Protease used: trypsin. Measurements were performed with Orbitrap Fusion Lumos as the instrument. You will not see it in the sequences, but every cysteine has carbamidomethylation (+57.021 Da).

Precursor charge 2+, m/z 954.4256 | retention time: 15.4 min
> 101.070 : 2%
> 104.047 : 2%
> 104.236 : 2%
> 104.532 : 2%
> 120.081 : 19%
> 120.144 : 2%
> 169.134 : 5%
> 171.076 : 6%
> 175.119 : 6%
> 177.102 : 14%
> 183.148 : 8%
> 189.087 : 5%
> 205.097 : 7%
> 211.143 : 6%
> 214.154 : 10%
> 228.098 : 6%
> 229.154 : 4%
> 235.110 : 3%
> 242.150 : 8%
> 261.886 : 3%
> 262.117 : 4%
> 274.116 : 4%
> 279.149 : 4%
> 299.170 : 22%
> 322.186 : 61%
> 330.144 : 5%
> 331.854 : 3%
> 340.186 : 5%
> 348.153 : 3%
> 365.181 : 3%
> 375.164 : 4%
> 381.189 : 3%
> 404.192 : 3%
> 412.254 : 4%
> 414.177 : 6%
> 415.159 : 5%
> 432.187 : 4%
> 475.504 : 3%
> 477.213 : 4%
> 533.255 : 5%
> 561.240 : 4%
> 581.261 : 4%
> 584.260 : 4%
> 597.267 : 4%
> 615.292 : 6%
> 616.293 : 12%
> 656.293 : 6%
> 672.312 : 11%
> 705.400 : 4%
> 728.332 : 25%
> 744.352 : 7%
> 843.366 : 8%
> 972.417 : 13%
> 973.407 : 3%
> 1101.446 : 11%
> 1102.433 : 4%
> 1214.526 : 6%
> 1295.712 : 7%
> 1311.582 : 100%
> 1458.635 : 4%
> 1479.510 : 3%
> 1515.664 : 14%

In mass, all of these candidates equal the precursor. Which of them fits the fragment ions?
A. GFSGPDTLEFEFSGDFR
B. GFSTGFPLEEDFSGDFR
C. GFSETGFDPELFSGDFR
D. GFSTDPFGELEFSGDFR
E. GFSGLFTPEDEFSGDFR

B
Matched b and y ions by option: 6 for A, 14 for B, 6 for C, 6 for D and 7 for E.

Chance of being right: 99%
Interpreted peaks: 1311.58 y11, 322.19 y2, 728.33 y6, 120.08 imm F, 177.10 a2, 1515.66 y13, 972.42 y8, 1101.45 y9, 843.37 y7, 183.15 internal PL-CO, 205.10 b2, 211.14 internal PL, 656.29 y11++, 1214.53 y10, 175.12 y1, 171.08 internal ST-H2O, 340.19 internal PLE, 189.09 internal ST, 1458.64 y12, 581.26 y5, 477.21 y4-NH3, 375.16 b4-H2O, 597.27 b6, 274.12 b3-H2O, 432.19 b5-H2O